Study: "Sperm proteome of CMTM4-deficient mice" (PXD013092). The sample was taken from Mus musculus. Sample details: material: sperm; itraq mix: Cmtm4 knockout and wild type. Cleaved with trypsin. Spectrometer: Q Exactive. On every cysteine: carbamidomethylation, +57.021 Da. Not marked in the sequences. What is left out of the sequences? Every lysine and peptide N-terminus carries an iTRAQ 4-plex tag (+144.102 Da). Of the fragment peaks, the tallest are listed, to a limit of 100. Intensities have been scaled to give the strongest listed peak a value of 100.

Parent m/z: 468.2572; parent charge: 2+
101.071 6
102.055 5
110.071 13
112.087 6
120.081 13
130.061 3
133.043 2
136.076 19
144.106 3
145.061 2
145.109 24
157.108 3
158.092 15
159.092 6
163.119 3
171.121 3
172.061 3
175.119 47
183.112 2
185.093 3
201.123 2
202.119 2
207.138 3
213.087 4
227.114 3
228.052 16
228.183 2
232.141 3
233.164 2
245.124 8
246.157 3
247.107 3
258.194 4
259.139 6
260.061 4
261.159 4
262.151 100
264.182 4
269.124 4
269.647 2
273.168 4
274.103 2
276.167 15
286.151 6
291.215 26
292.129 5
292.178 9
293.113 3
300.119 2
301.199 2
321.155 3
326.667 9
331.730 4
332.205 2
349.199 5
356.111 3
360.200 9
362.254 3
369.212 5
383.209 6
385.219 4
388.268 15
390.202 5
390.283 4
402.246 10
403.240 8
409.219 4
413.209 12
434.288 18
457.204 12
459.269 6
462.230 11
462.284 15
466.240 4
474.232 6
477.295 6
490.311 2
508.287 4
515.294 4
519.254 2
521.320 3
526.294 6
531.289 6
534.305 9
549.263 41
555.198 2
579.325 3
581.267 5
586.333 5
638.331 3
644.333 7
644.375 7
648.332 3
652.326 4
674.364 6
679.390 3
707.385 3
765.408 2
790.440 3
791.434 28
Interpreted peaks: imm. R-NH3 = 112.087 | imm. F = 120.081 | tag ion = 145.109 | y1-H2O = 157.108 | y1-NH3 = 158.092 | y1 = 175.119 | y2-NH3 = 245.124 | y2 = 262.151 | a1 = 264.182 | b1 = 292.178 | internal PDS = 300.119 | b2 = 349.199 | a3 = 434.288 | y4-NH3 = 457.204 | b3 = 462.284 | y4 = 474.232 | y6 = 644.333 | b5 = 674.364
Candidates:
* FGLPDSR (confidence 0.85)
* none of these (confidence 0.15)
Calculated mass: 934.4994 Da
Error: +0.5 ppm
Explained intensity: 38%
Source protein: Rab3 GTPase-activating protein non-catalytic subunit (Rab3gap2, Q8BMG7)